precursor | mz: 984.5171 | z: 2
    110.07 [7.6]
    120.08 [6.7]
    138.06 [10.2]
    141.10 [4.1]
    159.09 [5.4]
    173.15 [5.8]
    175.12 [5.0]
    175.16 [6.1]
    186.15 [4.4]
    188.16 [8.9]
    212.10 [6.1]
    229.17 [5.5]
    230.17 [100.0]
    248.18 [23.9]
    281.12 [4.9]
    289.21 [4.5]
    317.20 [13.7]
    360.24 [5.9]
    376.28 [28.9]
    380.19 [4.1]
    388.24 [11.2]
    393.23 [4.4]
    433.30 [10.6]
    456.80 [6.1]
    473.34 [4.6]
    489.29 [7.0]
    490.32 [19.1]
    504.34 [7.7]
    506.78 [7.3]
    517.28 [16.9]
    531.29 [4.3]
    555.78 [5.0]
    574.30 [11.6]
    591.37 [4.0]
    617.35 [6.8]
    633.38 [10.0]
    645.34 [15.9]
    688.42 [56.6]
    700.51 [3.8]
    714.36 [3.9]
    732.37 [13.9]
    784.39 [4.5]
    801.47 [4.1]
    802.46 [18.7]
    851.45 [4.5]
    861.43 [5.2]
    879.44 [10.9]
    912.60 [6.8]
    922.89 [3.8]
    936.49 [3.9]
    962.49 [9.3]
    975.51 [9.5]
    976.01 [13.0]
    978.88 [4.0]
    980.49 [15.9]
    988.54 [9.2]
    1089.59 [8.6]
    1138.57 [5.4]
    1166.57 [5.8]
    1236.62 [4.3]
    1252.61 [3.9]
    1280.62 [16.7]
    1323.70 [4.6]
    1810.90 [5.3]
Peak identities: 120.08 = immonium F; 159.09 = immonium W; 212.10 = int(NP); 230.17 = tag ion; 289.21 = a1; 317.20 = b1; 360.24 = a2; 376.28 = y1; 388.24 = b2; 433.30 = y2; 489.29 = a3; 490.32 = y3; 517.28 = b3; 574.30 = b4; 591.37 = y4; 617.35 = a5; 645.34 = b5; 688.42 = y5; 714.36 = b6-H2O; 732.37 = b6; 802.46 = y6; 851.45 = a7; 861.43 = b7-H2O; 879.44 = b7; 975.51 = parent-H2O 2+; 976.01 = parent-NH3 2+; 980.49 = b8; 988.54 = y7; 1089.59 = y8; 1138.57 = a9; 1166.57 = b9; 1252.61 = a10; 1280.62 = b10; 1323.70 = y10
Candidate: [+229.1629]-SAEGASFTWNPTGGK[+229.1629]
Reliability: 99%
Chemical formula: C82[13C]8H136N20[15N]2O27
Error: +2.1 ppm
Share of listed intensity explained: 72%
Bonds covered: 14 of 14
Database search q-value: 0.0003
Neutral mass: 1967.020 Da
Stretches of unproven order: none

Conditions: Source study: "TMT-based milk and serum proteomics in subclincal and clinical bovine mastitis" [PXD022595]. In terms of species, the sample is from Bos taurus. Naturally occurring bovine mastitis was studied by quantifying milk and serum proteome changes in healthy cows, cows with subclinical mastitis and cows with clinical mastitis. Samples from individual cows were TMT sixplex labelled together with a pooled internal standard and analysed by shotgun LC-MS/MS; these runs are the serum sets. Sample details: material: serum. The digest was prepared with trypsin. Measurements were performed with Q Exactive as the instrument.